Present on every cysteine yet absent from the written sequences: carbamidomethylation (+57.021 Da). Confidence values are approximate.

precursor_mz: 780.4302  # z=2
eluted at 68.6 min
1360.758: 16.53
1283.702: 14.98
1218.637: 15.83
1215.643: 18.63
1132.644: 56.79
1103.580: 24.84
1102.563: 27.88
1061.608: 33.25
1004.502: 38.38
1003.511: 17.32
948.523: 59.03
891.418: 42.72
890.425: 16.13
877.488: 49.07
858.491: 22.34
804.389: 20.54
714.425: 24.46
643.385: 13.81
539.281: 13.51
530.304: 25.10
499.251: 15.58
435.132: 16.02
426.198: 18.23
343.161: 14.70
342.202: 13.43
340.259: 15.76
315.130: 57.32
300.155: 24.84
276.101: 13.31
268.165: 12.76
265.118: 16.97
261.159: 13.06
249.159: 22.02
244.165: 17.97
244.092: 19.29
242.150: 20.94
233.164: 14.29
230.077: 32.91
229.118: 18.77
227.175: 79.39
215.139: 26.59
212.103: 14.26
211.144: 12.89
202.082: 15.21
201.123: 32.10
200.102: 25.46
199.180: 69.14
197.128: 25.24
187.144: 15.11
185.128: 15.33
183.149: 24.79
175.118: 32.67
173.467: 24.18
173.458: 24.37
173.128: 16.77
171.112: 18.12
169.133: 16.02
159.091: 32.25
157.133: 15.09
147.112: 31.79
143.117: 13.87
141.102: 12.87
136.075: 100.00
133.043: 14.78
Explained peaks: -
Putative peptide: unassigned
Precursor neutral mass: 1558.846 Da

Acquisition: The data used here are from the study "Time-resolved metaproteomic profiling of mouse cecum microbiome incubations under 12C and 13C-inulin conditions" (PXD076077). Proteins were subjected to digestion with trypsin. Note that the data were acquired on Orbitrap Fusion with HCD fragmentation.